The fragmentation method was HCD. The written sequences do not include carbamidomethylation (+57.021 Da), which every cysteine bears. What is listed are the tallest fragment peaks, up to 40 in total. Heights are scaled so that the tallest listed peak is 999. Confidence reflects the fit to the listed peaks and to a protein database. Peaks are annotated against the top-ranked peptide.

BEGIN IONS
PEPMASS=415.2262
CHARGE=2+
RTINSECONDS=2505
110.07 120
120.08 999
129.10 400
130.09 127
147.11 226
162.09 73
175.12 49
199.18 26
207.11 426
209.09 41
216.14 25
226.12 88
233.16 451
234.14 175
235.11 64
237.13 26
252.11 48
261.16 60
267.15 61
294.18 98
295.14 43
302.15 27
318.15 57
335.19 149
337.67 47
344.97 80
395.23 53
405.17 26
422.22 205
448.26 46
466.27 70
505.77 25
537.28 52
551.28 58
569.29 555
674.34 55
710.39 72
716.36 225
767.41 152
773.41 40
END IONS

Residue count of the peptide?
7 residues long.

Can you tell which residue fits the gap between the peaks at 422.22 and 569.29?
The peaks are 147.07 apart, matching phenylalanine (F) with residue mass 147.07.

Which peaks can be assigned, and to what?
147.11 y1 +K, 234.14 y2 +S, 335.19 y3 +T, 422.22 y4 +S, 569.29 y5 +F, 716.36 y6 +F, 261.16 b2 +LF, 129.10 y1-H2O, 130.09 y1-NH3, 216.14 y2-H2O, 551.28 y5-H2O, 233.16 a2, 207.11 FS-CO internal, 235.11 FS internal, 267.15 FF-CO internal, 295.14 FF internal, 120.08 immonium F

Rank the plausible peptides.
LFFSTSK, 99%